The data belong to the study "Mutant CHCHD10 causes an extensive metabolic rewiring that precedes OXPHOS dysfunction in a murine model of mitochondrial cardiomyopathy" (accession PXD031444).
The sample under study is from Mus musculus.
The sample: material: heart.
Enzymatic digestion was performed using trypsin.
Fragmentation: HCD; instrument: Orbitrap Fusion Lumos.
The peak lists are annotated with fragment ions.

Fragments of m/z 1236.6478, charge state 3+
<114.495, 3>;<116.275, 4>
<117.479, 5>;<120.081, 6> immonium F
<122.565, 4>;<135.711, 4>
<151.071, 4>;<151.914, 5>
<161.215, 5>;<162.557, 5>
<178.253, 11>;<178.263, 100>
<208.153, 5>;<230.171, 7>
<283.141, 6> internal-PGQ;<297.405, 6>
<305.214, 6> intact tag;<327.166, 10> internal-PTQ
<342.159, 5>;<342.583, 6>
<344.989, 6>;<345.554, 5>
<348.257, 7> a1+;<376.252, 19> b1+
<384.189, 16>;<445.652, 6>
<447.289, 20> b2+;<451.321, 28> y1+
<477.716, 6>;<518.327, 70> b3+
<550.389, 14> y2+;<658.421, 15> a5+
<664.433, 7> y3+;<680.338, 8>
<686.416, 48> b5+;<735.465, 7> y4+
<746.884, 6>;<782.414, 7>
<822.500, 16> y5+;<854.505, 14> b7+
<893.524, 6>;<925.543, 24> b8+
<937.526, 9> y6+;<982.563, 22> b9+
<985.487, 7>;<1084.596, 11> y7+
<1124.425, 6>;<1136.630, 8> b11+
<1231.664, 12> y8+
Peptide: (tmtpro)-AAAPAPAAGPGQM(ox)SFTFASPTQVFFDSANVK(tmtpro) (0.70); or (tmtpro)-AAAPAPAAGP(ox)GQMSFTFASPTQVFFDSANVK(tmtpro) (0.20); or (tmtpro)-AAAPAPAAGPGQMSFTFASP(ox)TQVFFDSANVK(tmtpro) (0.05)
Protein: ATP synthase F(1) complex subunit delta, mitochondrial (Atp5f1d, Q9D3D9)
Location: 26-56
Organism: Mus musculus
Neutral mass: 3706.922 Da